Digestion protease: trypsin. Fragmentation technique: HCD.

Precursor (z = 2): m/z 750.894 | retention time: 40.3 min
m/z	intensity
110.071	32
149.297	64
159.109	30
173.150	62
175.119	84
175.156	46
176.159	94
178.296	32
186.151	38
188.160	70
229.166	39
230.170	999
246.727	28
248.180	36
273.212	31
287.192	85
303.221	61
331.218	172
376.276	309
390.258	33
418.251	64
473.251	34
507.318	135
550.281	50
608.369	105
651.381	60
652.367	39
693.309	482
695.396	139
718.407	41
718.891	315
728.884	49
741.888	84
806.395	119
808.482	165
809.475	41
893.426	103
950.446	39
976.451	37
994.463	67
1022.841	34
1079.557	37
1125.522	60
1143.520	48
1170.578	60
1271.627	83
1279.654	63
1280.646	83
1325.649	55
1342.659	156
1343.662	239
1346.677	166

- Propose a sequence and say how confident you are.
  (+229.16)-TSC(+57.02)DLSTMK(+229.16) (0.99)

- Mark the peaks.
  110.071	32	n/a
149.297	64	n/a
159.109	30	n/a
173.150	62	n/a
175.119	84	n/a
175.156	46	n/a
176.159	94	n/a
178.296	32	n/a
186.151	38	n/a
188.160	70	n/a
229.166	39	n/a
230.170	999	tag ion
246.727	28	n/a
248.180	36	n/a
273.212	31	n/a
287.192	85	n/a
303.221	61	a1
331.218	172	b1
376.276	309	y1
390.258	33	a2
418.251	64	b2
473.251	34	n/a
507.318	135	y2
550.281	50	a3
608.369	105	y3
651.381	60	n/a
652.367	39	n/a
693.309	482	b4
695.396	139	y4
718.407	41	n/a
718.891	315	n/a
728.884	49	n/a
741.888	84	precursor-H2O 2+
806.395	119	b5
808.482	165	y5
809.475	41	n/a
893.426	103	b6
950.446	39	n/a
976.451	37	n/a
994.463	67	n/a
1022.841	34	n/a
1079.557	37	n/a
1125.522	60	b8
1143.520	48	n/a
1170.578	60	y8
1271.627	83	n/a
1279.654	63	n/a
1280.646	83	n/a
1325.649	55	n/a
1342.659	156	n/a
1343.662	239	n/a
1346.677	166	n/a